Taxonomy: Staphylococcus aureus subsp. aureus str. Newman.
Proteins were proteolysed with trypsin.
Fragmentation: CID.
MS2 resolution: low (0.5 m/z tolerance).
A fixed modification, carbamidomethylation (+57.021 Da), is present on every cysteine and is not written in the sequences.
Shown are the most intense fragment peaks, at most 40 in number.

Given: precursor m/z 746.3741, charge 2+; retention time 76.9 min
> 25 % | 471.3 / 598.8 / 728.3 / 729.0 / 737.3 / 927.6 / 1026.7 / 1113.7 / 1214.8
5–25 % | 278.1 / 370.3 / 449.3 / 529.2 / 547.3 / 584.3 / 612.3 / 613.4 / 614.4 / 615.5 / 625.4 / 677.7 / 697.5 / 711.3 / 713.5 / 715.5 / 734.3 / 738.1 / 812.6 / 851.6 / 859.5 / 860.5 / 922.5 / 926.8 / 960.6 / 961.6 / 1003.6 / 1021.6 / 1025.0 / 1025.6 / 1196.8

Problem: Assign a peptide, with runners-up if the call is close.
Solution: YNTSVDDIITSQK(+8.01) (99%)

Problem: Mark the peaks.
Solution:
- 278.1: b2
- 370.3: y3
- 449.3: b4-NH3
- 471.3: y4
- 547.3: b5-H2O
- 584.3: y5
- 697.5: y6
- 737.3: precursor-H2O 2+
- 812.6: y7
- 927.6: y8
- 1003.6: b9-H2O
- 1021.6: b9
- 1026.7: y9
- 1113.7: y10
- 1196.8: y11-H2O
- 1214.8: y11